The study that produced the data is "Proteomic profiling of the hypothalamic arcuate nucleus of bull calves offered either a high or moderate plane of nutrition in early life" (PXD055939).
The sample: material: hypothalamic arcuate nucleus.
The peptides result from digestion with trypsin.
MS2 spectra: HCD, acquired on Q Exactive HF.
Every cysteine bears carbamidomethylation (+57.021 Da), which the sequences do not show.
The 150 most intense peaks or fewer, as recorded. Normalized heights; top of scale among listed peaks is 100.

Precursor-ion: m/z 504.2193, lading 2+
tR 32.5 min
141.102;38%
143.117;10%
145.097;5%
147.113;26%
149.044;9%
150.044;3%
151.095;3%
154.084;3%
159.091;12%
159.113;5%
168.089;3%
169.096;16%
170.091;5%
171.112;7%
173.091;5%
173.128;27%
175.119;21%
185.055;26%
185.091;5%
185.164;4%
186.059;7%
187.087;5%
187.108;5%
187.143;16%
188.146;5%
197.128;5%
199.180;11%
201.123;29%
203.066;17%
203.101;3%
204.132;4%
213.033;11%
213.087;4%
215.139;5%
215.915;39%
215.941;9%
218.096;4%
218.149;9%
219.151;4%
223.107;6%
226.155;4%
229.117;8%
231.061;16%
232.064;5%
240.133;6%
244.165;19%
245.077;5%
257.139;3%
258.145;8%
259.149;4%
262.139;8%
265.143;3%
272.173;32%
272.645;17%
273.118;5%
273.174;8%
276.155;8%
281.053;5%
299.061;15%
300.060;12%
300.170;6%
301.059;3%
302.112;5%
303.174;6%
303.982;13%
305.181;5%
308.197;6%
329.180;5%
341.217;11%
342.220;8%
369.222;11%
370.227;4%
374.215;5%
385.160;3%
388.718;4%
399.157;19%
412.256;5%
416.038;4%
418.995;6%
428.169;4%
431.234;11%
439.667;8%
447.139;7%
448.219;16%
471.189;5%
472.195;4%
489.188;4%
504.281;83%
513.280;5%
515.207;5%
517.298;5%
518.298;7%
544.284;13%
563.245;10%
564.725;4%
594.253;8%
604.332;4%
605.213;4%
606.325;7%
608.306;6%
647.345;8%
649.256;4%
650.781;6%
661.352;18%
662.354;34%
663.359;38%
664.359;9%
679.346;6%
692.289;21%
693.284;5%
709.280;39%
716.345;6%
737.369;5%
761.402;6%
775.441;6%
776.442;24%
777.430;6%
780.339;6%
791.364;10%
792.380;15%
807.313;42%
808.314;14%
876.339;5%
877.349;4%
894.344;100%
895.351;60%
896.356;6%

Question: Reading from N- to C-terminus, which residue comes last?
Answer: That is lysine (K).

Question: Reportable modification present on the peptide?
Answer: No.

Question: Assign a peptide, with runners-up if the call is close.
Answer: ISDEDWDK
P(correct): 99%

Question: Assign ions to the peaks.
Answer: 147.113 y1 +K | 262.139 y2 +D | 448.219 y3 +W | 563.245 y4 +D | 692.289 y5 +E | 807.313 y6 +D | 894.344 y7 +S | 201.123 b2 +IS | 273.118 y4-H2O^2+ | 876.339 y7-H2O | 173.128 a2 | 159.091 imm(W) | 808.314 y6 isotope | 877.349 y7-H2O isotope | 895.351 y7 isotope | 896.356 y7 2nd isotope

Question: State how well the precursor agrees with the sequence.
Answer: A theoretical m/z of 504.2195 puts the error at -0.3 ppm.